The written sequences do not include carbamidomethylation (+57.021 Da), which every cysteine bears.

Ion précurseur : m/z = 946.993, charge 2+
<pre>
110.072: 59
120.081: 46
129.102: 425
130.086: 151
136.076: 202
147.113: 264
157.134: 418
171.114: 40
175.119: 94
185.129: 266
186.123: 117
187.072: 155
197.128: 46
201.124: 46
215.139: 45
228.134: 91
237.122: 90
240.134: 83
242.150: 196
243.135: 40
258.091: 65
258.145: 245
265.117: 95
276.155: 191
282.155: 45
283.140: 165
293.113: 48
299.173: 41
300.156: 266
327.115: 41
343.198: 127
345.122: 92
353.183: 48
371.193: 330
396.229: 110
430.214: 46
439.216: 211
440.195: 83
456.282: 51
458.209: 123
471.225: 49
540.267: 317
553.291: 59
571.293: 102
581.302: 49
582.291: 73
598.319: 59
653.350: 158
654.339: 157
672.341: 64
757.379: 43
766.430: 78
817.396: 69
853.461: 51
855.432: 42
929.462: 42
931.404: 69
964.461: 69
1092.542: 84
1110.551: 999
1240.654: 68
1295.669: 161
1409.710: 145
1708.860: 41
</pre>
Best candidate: AIGELNGKPCSILTYEK [almost certain, 99%]
Calculated monoisotopic mass: 1891.9713 Da
Share of listed intensity explained: 80%
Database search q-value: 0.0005
Precursor neutral mass: 1891.971 Da
Marked peaks:
<pre>
110.072: 59 unknown
120.081: 46 unknown
129.102: 425 y_1-H2O
130.086: 151 y_1-NH3
136.076: 202 imm Y
147.113: 264 y_1
157.134: 418 a_2
171.114: 40 int. IG
175.119: 94 unknown
185.129: 266 b_2
186.123: 117 int. GK
187.072: 155 int. GE
197.128: 46 int. LT-H2O
201.124: 46 int. SI
215.139: 45 int. LT
228.134: 91 int. LN
237.122: 90 int. TY-CO
240.134: 83 unknown
242.150: 196 b_3
243.135: 40 int. EL
258.091: 65 int. PC
258.145: 245 y_2-H2O
265.117: 95 int. TY
276.155: 191 y_2
282.155: 45 unknown
283.140: 165 unknown
293.113: 48 int. YE
299.173: 41 unknown
300.156: 266 int. IGE
327.115: 41 unknown
343.198: 127 a_4
345.122: 92 int. PCS
353.183: 48 b_4-H2O
371.193: 330 b_4
396.229: 110 unknown
430.214: 46 unknown
439.216: 211 y_3
440.195: 83 unknown
456.282: 51 unknown
458.209: 123 int. PCSI
471.225: 49 unknown
540.267: 317 y_4
553.291: 59 unknown
571.293: 102 int. PCSIL
581.302: 49 unknown
582.291: 73 unknown
598.319: 59 b_6
653.350: 158 y_5
654.339: 157 unknown
672.341: 64 int. PCSILT
757.379: 43 unknown
766.430: 78 y_6
817.396: 69 unknown
853.461: 51 y_7
855.432: 42 unknown
929.462: 42 unknown
931.404: 69 unknown
964.461: 69 unknown
1092.542: 84 y_9-H2O
1110.551: 999 y_9
1240.654: 68 unknown
1295.669: 161 y_11
1409.710: 145 y_12
1708.860: 41 y_15
</pre>

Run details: The study's record names Spodoptera frugiperda and Trichoplusia ni. Sample details: strain: Sf21; material: cells; extract: tryptic peptides, high pH reversed-phase prefractionated; method: MaxQuant Andromeda peak list, HCD FTMS. Enzymatic digestion was performed using trypsin. Fragment peaks have been charge-reduced to 1+ wherever their charge could be determined.